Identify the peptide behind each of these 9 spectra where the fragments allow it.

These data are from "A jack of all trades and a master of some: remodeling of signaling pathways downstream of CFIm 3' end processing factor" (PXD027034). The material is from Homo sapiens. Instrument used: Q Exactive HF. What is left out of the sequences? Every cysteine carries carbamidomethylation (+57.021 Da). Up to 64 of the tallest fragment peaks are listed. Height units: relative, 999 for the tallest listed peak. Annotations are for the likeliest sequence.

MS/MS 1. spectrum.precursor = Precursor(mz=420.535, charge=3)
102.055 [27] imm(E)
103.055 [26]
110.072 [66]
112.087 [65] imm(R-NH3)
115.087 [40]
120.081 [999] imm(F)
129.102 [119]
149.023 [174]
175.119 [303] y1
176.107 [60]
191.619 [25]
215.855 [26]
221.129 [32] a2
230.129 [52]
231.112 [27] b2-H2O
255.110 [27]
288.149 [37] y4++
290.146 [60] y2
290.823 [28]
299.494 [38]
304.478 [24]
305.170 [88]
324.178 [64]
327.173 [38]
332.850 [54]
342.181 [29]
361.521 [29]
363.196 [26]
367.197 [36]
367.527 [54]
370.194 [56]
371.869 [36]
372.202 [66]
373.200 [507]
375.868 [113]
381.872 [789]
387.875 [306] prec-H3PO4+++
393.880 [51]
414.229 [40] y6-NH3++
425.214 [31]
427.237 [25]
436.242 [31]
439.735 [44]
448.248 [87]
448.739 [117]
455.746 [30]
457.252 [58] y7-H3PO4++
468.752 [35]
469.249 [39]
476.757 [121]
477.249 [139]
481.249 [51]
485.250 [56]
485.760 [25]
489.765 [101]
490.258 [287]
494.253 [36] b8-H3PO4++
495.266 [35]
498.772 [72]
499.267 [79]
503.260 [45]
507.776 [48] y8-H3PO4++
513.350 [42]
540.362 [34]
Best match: FTS[+79.9663]IRREDR, moderate; alternatively FT[+79.9663]SIRREDR, very low
The doubt is over which residue is modified.

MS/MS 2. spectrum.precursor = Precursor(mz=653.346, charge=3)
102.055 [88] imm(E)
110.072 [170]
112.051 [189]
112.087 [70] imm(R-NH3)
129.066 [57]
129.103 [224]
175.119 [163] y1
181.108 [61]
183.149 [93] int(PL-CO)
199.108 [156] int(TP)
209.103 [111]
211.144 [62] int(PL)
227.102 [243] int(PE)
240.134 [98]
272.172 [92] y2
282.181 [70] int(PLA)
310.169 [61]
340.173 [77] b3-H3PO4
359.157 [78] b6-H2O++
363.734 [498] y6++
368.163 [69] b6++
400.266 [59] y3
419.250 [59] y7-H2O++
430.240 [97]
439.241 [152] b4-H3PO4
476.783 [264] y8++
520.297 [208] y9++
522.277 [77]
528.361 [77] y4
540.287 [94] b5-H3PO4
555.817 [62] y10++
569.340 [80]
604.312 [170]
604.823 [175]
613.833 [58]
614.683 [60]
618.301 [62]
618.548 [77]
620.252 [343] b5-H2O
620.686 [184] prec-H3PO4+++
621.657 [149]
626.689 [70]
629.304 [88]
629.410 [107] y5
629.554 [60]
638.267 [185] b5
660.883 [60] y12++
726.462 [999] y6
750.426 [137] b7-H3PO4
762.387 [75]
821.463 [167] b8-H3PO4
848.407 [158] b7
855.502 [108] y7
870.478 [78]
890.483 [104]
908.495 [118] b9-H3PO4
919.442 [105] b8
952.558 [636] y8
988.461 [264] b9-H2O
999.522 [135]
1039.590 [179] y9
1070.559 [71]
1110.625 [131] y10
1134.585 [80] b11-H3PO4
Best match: RNS[+79.9663]VTPLASPEPTKKPR, high

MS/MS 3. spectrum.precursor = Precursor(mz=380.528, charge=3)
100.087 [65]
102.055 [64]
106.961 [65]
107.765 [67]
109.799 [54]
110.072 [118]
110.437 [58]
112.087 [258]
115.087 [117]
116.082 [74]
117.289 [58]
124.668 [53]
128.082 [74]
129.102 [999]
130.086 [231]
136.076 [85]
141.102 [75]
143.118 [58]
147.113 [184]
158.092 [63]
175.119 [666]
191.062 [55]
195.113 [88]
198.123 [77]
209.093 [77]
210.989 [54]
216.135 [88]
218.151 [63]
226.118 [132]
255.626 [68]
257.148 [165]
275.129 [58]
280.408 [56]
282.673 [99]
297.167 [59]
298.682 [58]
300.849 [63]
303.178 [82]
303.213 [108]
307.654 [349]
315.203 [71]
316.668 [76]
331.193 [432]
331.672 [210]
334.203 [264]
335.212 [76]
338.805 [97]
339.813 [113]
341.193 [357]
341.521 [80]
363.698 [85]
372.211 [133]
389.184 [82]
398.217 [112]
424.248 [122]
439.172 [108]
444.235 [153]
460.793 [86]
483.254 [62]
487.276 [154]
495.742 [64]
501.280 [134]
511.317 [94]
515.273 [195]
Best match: none found

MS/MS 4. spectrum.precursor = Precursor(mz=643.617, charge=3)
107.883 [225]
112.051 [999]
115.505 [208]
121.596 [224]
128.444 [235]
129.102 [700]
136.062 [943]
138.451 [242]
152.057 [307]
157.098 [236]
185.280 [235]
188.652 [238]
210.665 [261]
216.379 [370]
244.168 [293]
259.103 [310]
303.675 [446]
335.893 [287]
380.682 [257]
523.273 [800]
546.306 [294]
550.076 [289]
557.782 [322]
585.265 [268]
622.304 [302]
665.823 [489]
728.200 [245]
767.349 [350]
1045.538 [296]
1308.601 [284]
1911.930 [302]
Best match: unassigned

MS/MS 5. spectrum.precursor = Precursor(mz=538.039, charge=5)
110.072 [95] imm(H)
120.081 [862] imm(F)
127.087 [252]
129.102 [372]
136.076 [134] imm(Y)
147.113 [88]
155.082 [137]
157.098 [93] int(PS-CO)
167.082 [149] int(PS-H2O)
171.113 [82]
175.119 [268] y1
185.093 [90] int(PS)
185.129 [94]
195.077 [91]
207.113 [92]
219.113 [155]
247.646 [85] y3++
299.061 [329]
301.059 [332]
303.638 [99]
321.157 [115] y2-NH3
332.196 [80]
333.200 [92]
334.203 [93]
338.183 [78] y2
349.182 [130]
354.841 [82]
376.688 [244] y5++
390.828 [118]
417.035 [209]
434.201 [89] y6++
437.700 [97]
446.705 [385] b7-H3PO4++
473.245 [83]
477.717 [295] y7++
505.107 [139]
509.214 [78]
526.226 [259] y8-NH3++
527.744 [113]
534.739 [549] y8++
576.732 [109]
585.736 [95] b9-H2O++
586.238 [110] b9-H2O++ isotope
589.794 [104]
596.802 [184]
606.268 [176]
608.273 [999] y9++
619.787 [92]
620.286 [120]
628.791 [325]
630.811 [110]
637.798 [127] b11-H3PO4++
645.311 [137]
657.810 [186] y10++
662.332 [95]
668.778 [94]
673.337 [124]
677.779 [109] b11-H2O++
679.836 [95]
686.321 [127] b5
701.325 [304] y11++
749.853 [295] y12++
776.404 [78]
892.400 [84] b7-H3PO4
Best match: ERERDHS[+79.9663]PTPSVFNSDEERYR, high; alternatively ERERDHSPT[+79.9663]PSVFNSDEERYR, very low
The doubt is over which residue is modified.

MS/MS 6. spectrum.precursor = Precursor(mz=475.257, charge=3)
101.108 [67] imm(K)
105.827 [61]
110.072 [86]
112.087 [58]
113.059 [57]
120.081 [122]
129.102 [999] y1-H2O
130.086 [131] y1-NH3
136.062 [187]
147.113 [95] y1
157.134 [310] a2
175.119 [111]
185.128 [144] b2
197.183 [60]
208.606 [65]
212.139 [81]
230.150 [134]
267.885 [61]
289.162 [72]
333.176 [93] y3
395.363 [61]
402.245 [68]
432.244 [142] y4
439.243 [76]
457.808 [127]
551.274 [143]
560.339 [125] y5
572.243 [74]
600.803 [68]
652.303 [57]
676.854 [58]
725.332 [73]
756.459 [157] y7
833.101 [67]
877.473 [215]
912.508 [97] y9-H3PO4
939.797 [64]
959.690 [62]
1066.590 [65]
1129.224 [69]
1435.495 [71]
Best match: LATKSS[+79.9663]PVKVGEK, moderate; alternatively LATKS[+79.9663]SPVKVGEK, very low
The doubt is over which residue is modified.

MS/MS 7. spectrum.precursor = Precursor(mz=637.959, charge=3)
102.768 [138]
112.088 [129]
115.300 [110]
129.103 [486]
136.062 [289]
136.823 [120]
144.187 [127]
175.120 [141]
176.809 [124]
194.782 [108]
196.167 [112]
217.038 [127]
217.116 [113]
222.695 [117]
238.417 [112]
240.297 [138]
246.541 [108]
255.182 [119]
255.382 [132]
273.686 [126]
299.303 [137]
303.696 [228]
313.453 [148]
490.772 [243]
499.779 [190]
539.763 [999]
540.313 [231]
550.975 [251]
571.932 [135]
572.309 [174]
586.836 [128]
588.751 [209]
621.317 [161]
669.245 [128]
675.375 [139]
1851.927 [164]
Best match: unassigned

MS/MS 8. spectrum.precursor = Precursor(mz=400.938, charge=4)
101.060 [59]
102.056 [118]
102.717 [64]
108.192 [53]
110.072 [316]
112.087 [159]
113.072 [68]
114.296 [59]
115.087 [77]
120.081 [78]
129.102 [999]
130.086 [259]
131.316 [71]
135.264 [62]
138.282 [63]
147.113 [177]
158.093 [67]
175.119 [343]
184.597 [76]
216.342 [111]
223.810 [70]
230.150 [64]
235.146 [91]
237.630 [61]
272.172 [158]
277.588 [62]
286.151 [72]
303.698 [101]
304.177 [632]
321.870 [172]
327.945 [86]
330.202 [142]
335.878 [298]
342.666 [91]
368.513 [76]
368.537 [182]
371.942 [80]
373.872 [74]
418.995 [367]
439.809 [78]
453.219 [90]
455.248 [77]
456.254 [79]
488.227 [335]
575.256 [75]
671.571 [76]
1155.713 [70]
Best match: unassigned

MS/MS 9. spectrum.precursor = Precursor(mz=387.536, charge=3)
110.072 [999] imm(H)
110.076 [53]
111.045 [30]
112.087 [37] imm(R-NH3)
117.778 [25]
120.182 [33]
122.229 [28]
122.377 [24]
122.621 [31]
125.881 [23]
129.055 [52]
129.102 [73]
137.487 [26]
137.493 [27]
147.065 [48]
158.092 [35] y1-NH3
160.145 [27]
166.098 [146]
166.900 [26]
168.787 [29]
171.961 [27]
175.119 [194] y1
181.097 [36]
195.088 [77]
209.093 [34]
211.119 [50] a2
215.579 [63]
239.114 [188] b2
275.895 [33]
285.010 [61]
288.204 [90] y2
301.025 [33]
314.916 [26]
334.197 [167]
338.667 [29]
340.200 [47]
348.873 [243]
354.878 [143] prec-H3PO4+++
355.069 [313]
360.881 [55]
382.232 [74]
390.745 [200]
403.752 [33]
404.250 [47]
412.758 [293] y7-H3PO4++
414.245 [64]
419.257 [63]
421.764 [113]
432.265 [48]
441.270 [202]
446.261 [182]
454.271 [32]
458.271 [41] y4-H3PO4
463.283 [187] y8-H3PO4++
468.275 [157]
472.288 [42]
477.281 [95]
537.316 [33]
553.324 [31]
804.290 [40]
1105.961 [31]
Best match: HTPLRTS[+79.9663]LR, low; alternatively HTPLRT[+79.9663]SLR, very low; alternatively HT[+79.9663]PLRTSLR, very low
The doubt is over which residue is modified.